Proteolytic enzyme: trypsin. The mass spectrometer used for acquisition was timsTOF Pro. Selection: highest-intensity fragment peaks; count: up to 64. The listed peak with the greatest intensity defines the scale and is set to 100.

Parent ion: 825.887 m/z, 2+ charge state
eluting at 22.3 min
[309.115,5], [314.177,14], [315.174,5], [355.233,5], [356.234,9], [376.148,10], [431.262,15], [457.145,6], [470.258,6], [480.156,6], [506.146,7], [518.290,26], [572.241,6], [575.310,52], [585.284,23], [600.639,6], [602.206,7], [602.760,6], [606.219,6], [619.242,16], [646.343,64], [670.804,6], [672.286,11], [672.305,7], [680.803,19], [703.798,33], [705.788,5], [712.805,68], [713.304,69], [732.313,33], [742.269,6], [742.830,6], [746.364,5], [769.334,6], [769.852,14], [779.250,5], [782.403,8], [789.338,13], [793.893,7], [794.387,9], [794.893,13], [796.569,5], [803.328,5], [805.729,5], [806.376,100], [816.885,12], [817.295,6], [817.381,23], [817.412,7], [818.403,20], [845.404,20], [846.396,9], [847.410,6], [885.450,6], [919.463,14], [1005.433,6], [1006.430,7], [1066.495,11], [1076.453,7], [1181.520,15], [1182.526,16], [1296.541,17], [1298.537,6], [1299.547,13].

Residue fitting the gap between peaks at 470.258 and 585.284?
The peaks are 115.026 apart, matching aspartate (D) with residue mass 115.027.

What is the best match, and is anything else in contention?
LIQDDM[+15.9949]IC[+57.0215]AGSVQGK (0.99)

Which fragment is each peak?
806.376 y8, 713.304 y13++ iso1, 712.805 y13++, 646.343 y7, 575.310 y6, 732.313 b6, 703.798 y13-H2O++, 518.290 y5, 585.284 b5, 817.381 parent-NH3++, 845.404 b7, 680.803 y13-CH4SO++, 1296.541 y12, 1182.526 y11 iso1, 1181.520 y11, 431.262 y4, 919.463 y9, 314.177 y3-H2O, 789.338 y8-NH3, 816.885 parent-H2O++, 1066.495 y10, 1076.453 b9, 817.412 a7, 1006.430 b8 iso1, 793.893 parent-CH4SO++, 1005.433 b8, 470.258 b4, 355.233 b3